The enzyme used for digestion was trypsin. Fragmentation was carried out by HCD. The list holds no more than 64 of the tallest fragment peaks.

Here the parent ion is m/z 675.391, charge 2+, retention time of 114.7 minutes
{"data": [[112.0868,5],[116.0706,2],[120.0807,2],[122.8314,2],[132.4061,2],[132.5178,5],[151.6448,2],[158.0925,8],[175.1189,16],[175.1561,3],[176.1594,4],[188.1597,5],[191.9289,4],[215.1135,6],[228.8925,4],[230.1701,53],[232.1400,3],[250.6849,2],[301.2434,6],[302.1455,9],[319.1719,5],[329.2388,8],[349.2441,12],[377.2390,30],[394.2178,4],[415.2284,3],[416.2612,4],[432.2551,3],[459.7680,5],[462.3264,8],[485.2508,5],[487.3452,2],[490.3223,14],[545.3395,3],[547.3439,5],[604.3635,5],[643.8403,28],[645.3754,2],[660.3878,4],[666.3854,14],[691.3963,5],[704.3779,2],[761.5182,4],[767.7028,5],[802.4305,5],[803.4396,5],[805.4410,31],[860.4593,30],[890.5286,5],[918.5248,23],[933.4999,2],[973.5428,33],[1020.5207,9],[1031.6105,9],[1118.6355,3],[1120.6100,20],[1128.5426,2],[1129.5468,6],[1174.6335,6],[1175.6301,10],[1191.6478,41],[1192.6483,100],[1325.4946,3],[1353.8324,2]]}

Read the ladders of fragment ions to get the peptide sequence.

The precursor, m/z 675.391 with charge state 2+, has neutral mass 1348.767 Da.

The y ladder begins at 19.018 (water plus a proton) and is read from the C-terminus:
y1 175.1189: +156.1011 = R
y2 232.1400: +57.0211 = G
y3 319.1719: +87.0319 = S
y4 432.2551: +113.0832 = L/I
y5 545.3395: +113.0844 = L/I
y 803.4396: +258.1001 = possibly E + E
y 860.4593: +57.0197 = G
y 973.5428: +113.0835 = L/I
Delta (MH+ - last y): 376.23 = F with the terminal +229.16

The b series is read from the N-terminus and starts from a proton (1.007):
b1 377.2390: +376.2317 = F with the terminal +229.16
b2 490.3223: +113.0833 = L/I
b3 547.3439: +57.0216 = G
b4 604.3635: +57.0196 = G
b5 691.3963: +87.0328 = S
b6 805.4410: +114.0447 = N
b7 918.5248: +113.0838 = L/I
b8 1031.6105: +113.0857 = L/I
b9 1118.6355: +87.0250 = S
Subtracting water and the last b ion from MH+: 213.13 = a gap consistent with G + R, or N + V

With a calculated mass of 1348.767 Da, [TMT6plex]-FLGGSNLLSGR is the matched peptide. The steps do not tell L from I, so the letters chosen there are not shown by the ladders.

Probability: 99%
Annotation: 112.0868 immonium R-NH3 | 120.0807 immonium F | 158.0925 y1-NH3 | 175.1189 y1 | 215.1135 y2-NH3 | 230.1701 cleaved tag | 232.1400 y2 | 302.1455 y3-NH3 | 319.1719 y3 | 349.2441 a1 | 377.2390 b1 | 415.2284 y4-NH3 | 432.2551 y4 | 462.3264 a2 | 490.3223 b2 | 545.3395 y5 | 547.3439 b3 | 604.3635 b4 | 666.3854 prec-H2O(2+) | 691.3963 b5 | 803.4396 y8 | 805.4410 b6 | 860.4593 y9 | 890.5286 a7 | 918.5248 b7 | 973.5428 y10 | 1031.6105 b8 | 1118.6355 b9